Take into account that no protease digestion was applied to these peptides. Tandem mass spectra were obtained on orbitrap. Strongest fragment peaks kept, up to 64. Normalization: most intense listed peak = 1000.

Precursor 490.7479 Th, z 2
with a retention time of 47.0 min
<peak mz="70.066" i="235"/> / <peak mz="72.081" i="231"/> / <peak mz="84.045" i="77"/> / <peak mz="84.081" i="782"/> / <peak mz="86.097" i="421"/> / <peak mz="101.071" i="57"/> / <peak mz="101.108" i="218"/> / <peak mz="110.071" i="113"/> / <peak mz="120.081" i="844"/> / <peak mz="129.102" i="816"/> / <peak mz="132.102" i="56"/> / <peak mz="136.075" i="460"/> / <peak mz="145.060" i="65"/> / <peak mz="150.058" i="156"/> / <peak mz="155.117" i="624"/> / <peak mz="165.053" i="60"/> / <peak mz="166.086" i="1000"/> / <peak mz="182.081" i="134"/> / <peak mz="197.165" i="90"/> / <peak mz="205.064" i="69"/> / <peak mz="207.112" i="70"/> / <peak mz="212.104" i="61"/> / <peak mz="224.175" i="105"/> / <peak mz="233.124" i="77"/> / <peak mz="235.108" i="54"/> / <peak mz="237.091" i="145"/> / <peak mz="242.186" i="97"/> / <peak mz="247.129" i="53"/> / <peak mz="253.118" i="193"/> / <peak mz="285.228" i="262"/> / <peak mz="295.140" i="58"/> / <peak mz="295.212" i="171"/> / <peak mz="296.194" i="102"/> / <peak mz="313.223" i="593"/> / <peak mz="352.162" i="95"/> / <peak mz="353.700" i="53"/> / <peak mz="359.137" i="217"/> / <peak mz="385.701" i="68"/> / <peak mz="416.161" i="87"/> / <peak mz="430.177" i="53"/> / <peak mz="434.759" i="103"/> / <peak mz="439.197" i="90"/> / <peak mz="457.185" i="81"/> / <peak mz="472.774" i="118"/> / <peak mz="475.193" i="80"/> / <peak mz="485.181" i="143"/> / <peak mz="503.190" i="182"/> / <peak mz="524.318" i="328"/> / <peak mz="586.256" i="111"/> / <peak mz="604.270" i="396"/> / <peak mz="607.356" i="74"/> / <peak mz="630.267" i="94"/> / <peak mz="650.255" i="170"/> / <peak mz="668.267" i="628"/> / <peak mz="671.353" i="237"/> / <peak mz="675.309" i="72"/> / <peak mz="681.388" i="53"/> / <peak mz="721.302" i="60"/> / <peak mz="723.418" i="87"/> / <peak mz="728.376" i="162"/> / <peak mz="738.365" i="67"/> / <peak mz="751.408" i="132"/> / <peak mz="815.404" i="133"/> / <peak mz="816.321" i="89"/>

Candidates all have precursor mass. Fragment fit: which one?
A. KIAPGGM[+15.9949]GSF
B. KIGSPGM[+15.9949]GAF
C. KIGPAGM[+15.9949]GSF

Candidate A. b and y ion matches: 9 for A, 3 for B and 7 for C.

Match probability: 0.99
Peak labels: {"y1 +F": 166.086, "y2 +S": 253.118, "y7": 668.267, "b2 +KI": 242.186, "b3 +A": 313.223, "b6 +PGG": 524.318, "b7 +M[+15.9949]": 671.353, "b8 +G": 728.376, "b9 +S": 815.404, "y2-H2O": 235.108, "y7-CH4SO": 604.270, "y7-H2O": 650.255, "y8-CH4SO": 675.309, "y8-H2O": 721.302, "b2-H2O": 224.175, "b3-H2O": 295.212, "b3-NH3": 296.194, "b7-CH4SO": 607.356, "b9-CH4SO": 751.408, "a1": 101.108, "a3": 285.228, "internal GS": 145.060, "internal GM[+15.9949]": 205.064, "internal PGG": 212.104, "internal PGGM[+15.9949]": 359.137, "internal PGGM[+15.9949]G": 416.161, "internal PGGM[+15.9949]GS": 503.190, "P immonium": 70.066, "K-NH3 immonium": 84.081, "L/I immonium": 86.097, "F immonium": 120.081}